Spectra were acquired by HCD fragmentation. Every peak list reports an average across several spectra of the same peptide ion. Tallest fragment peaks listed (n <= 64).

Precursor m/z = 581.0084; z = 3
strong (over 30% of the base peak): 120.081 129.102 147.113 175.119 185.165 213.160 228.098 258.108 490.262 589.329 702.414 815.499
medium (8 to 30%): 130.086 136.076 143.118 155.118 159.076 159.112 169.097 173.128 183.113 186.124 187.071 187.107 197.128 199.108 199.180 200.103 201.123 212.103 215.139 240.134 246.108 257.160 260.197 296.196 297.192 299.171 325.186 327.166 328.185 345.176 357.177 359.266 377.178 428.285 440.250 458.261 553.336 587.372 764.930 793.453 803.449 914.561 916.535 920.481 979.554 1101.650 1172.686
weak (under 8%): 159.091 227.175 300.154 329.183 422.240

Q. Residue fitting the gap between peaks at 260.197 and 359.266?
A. Peak-to-peak difference 99.069; matches valine (V), residue mass 99.068.

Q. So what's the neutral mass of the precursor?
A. With 1.00728 as the proton mass, (m/z − 1.00728) × 3 = 1740.003 Da.

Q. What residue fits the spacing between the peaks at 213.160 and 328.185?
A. The difference is 115.025, which corresponds to aspartate (D), residue mass 115.027.

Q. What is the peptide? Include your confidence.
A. VLDAAVAGKITDVEVLK - firm, 99%

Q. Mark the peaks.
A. 147.11 = y1 | 260.20 = y2 | 359.27 = y3 | 587.37 = y5 | 803.45 = y7 | 916.54 = y8 | 1101.65 = y10 | 1172.69 = y11 | 764.93 = y15^2+ | 213.16 = b2 | 328.19 = b3 | 129.10 = y1-H2O | 130.09 = y1-NH3 | 185.17 = a2 | 257.16 = AGK internal | 258.11 = DAA internal | 299.17 = AVAG internal | 300.15 = LDA internal | 357.18 = DAAV internal | 458.26 = KITD internal

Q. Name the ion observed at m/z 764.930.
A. You are looking at y15^2+ at m/z 764.930, which corresponds to the last 15 residues (DAAVAGKITDVEVLK), charge 2+.

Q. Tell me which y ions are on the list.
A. y1, y2, y3, y5, y7, y8, y10, y11 and y15.